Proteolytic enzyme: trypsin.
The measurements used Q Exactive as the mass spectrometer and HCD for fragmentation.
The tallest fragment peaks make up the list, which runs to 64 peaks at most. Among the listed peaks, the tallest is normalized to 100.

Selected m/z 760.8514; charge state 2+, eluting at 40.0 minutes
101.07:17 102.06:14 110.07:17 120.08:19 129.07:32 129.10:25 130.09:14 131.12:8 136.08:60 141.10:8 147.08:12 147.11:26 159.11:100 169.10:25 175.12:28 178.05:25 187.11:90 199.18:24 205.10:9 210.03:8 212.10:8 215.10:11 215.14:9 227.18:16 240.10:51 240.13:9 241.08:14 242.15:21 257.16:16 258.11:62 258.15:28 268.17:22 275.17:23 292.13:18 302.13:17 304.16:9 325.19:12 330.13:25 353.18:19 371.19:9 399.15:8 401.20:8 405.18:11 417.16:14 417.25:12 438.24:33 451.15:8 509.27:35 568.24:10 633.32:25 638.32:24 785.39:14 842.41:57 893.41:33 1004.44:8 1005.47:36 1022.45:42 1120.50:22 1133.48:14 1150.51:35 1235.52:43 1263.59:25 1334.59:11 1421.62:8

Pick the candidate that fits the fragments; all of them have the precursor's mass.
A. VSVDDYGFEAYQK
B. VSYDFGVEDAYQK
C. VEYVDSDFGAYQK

Answer: A
b and y ion matches: 14 for A, 7 for B and 5 for C.

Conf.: near certain, 99%
Fragment assignments:
101.07  imm. Q
102.06  imm. E
120.08  imm. F
129.10  y1-H2O
130.09  y1-NH3
136.08  imm. Y
147.11  y1
159.11  a2
169.10  b2-H2O
187.11  b2
205.10  int GF
215.10  int VD
257.16  y2-H2O
258.15  y2-NH3
268.17  b3-H2O
275.17  y2
292.13  int YQ
302.13  int SVD
330.13  int VDD
401.20  b4
405.18  int GFEA
417.16  int SVDD
438.24  y3
451.15  int DDYG
509.27  y4
638.32  y5
785.39  y6
842.41  y7
1005.47  y8
1120.50  y9
1235.52  y10
1334.59  y11
1421.62  y12